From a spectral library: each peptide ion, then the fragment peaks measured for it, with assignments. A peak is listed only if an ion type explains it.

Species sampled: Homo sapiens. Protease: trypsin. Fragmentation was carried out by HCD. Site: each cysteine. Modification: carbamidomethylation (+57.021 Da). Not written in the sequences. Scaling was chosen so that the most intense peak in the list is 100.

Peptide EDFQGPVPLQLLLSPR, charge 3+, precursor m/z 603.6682
productMz 120.081 | int 14 | ion imm. F; productMz 155.082 | int 6 | ion GP internal; productMz 169.134 | int 6 | ion PV-CO internal; productMz 175.119 | int 5 | ion y1;
productMz 183.149 | int 13 | ion PL-CO internal; productMz 197.129 | int 3 | ion PV internal; productMz 199.181 | int 5 | ion LL-CO internal; productMz 211.144 | int 11 | ion PL internal;
productMz 227.176 | int 5 | ion LL internal; productMz 245.076 | int 9 | ion b2; productMz 272.172 | int 12 | ion y2; productMz 276.136 | int 12 | ion FQ internal;
productMz 293.191 | int 4 | ion y5^2+; productMz 339.203 | int 52 | ion PLQ internal; productMz 359.204 | int 58 | ion y3; productMz 374.135 | int 6 | ion b3-H2O;
productMz 382.211 | int 5 | ion QGPV internal; productMz 391.163 | int 6 | ion DFQ internal; productMz 404.756 | int 9 | ion y7-H2O^2+; productMz 452.289 | int 10 | ion PLQL internal;
productMz 454.276 | int 2 | ion y4-H2O; productMz 472.289 | int 100 | ion y4; productMz 502.193 | int 10 | ion b4-H2O; productMz 510.319 | int 6 | ion y9-NH3^2+;
productMz 518.831 | int 48 | ion y9^2+; productMz 520.206 | int 11 | ion b4; productMz 559.216 | int 11 | ion b5-H2O; productMz 565.373 | int 5 | ion PLQLL internal;
productMz 577.224 | int 7 | ion b5; productMz 585.373 | int 76 | ion y5; productMz 645.403 | int 4 | ion y12^2+; productMz 678.456 | int 5 | ion PLQLLL internal;
productMz 698.456 | int 68 | ion y6; productMz 745.351 | int 5 | ion a7; productMz 755.333 | int 13 | ion b7-H2O; productMz 773.348 | int 47 | ion b7;
productMz 809.487 | int 5 | ion y7-NH3; productMz 826.515 | int 40 | ion y7; productMz 939.604 | int 8 | ion y8; productMz 983.481 | int 10 | ion b9;
productMz 1036.655 | int 25 | ion y9; productMz 1111.543 | int 14 | ion b10; productMz 1112.548 | int 16 | ion b10 M+1; productMz 1224.624 | int 8 | ion b11
Estimated probability: 0.99